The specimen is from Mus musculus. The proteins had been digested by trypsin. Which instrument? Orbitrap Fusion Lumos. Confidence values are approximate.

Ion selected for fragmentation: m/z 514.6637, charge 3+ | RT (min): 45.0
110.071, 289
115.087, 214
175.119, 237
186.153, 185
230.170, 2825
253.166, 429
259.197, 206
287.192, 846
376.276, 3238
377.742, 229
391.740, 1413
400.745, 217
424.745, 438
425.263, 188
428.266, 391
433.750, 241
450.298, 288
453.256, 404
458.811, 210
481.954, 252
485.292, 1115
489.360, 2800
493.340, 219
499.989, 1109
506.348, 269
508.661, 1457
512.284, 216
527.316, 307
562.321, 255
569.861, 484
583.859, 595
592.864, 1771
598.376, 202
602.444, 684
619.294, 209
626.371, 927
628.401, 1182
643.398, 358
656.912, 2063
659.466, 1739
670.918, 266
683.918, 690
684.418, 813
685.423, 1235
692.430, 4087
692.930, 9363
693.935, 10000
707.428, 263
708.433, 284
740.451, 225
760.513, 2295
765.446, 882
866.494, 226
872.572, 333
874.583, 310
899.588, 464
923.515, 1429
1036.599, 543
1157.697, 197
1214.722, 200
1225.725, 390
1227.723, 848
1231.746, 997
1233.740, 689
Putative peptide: [TMT6plex]-GPEIRTGLIK[TMT6plex]
Probability: 0.99
Formula: C64[13C]8H126N16[15N]2O18; Calculated monoisotopic mass: 1540.9707 Da; Explained intensity: 39%; Cleavages seen: 7 of 9; Source protein: Pyruvate kinase PKM (Pkm, P52480); Residues: 116-125; Measured neutral mass: 1540.969 Da; Order taken from the database: P2-I4
Peak assignments:
| m/z | ion |
|---|---|
| 230.17 | tag ion |
| 259.20 | a1 |
| 287.19 | b1 |
| 376.28 | y1 |
| 391.74 | b5(2+) |
| 433.75 | b6-NH3(2+) |
| 450.30 | y6-NH3(2+) |
| 458.81 | y6(2+) |
| 485.29 | a3 |
| 489.36 | y2 |
| 506.35 | y7-H2O(2+) |
| 508.66 | prec-H2O(3+) |
| 527.32 | b8(2+) |
| 583.86 | b9(2+) |
| 598.38 | a4 |
| 602.44 | y3 |
| 626.37 | b4 |
| 628.40 | y9(2+) |
| 659.47 | y4 |
| 760.51 | y5 |
| 765.45 | b5-NH3 |
| 866.49 | b6-NH3 |
| 899.59 | y6-NH3 |
| 923.52 | b7-NH3 |
| 1036.60 | b8-NH3 |